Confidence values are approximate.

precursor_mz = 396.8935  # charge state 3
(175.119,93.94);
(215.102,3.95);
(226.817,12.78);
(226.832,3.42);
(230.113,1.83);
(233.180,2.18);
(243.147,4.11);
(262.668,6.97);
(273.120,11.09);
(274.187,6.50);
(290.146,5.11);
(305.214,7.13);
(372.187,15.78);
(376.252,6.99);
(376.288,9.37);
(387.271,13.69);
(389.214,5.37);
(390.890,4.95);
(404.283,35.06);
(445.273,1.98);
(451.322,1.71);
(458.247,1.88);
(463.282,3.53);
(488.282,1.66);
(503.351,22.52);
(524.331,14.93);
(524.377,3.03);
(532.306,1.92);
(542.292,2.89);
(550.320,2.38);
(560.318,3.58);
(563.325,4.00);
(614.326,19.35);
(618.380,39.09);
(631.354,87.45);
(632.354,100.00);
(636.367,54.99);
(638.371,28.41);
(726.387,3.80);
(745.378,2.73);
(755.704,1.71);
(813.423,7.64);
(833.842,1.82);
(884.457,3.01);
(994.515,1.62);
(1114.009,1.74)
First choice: [TMTpro]-ASSDHLVR
Conf.: 0.99
Elemental formula: C44[13C]7H86N14[15N]2O16; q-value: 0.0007; Neutral mass: 1187.659 Da
Peaks accounted for: y1 at 175.119 | y4++ at 262.668 | y2 at 274.187 | tag ion at 305.214 | b1 at 376.252 | y3 at 387.271 | precursor-H2O+++ at 390.890 | b2-H2O at 445.273 | b6++ at 458.247 | b2 at 463.282 | y4 at 524.331 | b3-H2O at 532.306 | b3 at 550.320 | y6 at 726.387 | y7 at 813.423

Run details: Enzyme used for proteolysis: trypsin. Acquisition was done on Orbitrap Fusion Lumos.